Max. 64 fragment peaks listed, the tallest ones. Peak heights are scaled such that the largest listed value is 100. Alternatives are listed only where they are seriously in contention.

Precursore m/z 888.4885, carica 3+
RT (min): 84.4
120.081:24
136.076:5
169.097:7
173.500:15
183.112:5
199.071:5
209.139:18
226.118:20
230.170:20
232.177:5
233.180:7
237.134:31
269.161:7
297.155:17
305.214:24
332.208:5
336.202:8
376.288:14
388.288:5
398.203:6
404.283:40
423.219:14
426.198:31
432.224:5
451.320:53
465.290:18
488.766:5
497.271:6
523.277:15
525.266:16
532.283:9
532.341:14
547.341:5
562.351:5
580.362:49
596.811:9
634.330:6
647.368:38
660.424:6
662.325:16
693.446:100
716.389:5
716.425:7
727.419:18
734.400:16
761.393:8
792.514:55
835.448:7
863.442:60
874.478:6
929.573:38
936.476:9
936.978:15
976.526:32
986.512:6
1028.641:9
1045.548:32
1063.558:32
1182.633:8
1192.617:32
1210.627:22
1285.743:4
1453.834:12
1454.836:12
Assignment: (+304.21)-VQDSEISFPAGAEVHVLEK(+304.21)
Match probability: 0.99
Modifications: a TMTpro tag on the N-terminus and a TMTpro tag on K19 | Chemical formula: C107[13C]14H193N25[15N]4O37 | Monoisotopic mass: 2662.4463 Da | Intensity explained: 82% | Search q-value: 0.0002 | Protein match: SH3 and PX domains 2A (Sh3pxd2a, A0ABK0LP68) | Position in protein: 847-865 | Species: Rattus norvegicus | Precursor neutral mass: 2662.444 Da
Peak assignments: 120.08: immonium F, 169.10: int(PA), 209.14: int(VH-28), 226.12: int(PAG), 237.13: int(VH), 297.16: int(PAGA), 305.21: cleaved tag, 336.20: int(VHV), 376.29: a1, 404.28: b1, 426.20: int(PAGAE), 451.32: y1, 465.29: y5^2+, 525.27: int(PAGAEV), 532.34: b2, 562.35: y2-18, 580.36: y2, 647.37: b3, 693.45: y3, 716.39: b4-18, 727.42: y11^2+, 734.40: b4, 792.51: y4, 835.45: a5, 863.44: b5, 929.57: y5, 936.48: b15^2+, 936.98: b15^2+ 13C, 976.53: b6, 1028.64: y6, 1045.55: b7-18, 1063.56: b7, 1182.63: a8, 1192.62: b8-18, 1210.63: b8, 1285.74: y9, 1453.83: y11, 1454.84: y11 13C

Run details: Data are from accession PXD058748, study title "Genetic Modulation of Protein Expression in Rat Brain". Species of origin: Rattus norvegicus. Sample details: material: whole brain. The enzyme used for digestion was trypsin. Recorded with HCD fragmentation (instrument: Orbitrap Fusion).